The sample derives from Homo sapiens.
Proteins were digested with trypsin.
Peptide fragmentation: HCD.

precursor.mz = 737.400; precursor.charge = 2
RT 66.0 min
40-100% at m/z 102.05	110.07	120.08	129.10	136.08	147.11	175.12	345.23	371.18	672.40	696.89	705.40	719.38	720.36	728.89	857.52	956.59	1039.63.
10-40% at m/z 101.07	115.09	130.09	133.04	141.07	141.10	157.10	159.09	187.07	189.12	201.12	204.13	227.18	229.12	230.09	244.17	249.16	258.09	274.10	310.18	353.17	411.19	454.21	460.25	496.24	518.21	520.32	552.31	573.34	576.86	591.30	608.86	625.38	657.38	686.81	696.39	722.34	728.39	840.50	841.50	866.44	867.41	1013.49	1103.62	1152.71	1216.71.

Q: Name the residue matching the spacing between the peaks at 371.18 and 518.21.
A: The spacing of 147.03 matches methionine (M) with oxidation, whose residue mass is 147.04.

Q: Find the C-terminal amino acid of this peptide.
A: That is arginine (R).

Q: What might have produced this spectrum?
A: C[+57.0215]PLM[+15.9949]VK[+57.0215]VLDAVR, probability 90%

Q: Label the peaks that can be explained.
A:
133.04,a1
175.12,y1
230.09,a2
258.09,b2
345.23,y3
353.17,b3-18
371.18,b3
454.21,b4-64
460.25,y4
518.21,b4
520.32,y9-64^2
552.31,y9^2
573.34,y5
576.86,y10-64^2
608.86,y10^2
657.38,y11^2
672.40,y6
705.40,prec-64^2
728.39,prec-18^2
728.89,prec-17^2
840.50,y7-17
857.52,y7
956.59,y8
1039.63,y9-64
1103.62,y9
1152.71,y10-64
1216.71,y10

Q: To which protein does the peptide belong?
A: Transthyretin (TTR, P02766), residues 30 to 41 (not unique: other genes encoding it, 1).

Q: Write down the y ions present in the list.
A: y1, y3, y4, y5, y6, y7, y8, y9, y10 and y11.